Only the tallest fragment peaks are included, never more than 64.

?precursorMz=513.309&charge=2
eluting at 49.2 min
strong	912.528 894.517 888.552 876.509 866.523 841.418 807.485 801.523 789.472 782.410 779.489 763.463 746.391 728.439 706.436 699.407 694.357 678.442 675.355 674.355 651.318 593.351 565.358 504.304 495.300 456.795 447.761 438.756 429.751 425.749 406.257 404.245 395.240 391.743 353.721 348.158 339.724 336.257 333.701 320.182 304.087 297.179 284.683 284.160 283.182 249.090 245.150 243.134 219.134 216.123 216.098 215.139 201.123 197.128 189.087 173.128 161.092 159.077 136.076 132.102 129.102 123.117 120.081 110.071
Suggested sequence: HSRVILTSI 0.95
Mods: none | Bond coverage: 6 of 8 | Source protein: Receptor-type tyrosine-protein phosphatase F (PTPRF, P10586) | Residues: 1389-1397 | Taxon: Homo sapiens | Measured neutral mass: 1024.603 Da | Order not fixed by the main ion series: R3-I5
Peak labels: 110.071 [H immonium] | 132.102 [y1] | 161.092 [int. TS-28] | 189.087 [int. TS] | 197.128 [int. LT-18] | 201.123 [y2-18] | 215.139 [int. LT] | 219.134 [y2] | 297.179 [b5^2+] | 320.182 [y3] | 353.721 [b6^2+] | 395.240 [b7-18^2+] | 404.245 [b7^2+] | 438.756 [b8-18^2+] | 447.761 [b8^2+] | 504.304 [precursor-18^2+] | 565.358 [a5] | 593.351 [b5] | 678.442 [a6] | 706.436 [b6] | 779.489 [a7] | 789.472 [b7-18] | 801.523 [y7] | 807.485 [b7] | 866.523 [a8] | 876.509 [b8-18] | 888.552 [y8] | 894.517 [b8]

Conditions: Organism of origin: Homo sapiens. HLA-I immunoprecipitation from isolated hepatocytes; peptides eluted with 0.15% TFA, 10 kDa filtered, C18/HLB desalted; nanoLC (50 cm C18, 2 h gradient) on Orbitrap Fusion Lumos, positive mode, DDA with HCD fragmentation. No digest: the peptides were measured without adding a protease. Recorded with HCD fragmentation (instrument: Orbitrap Fusion Lumos).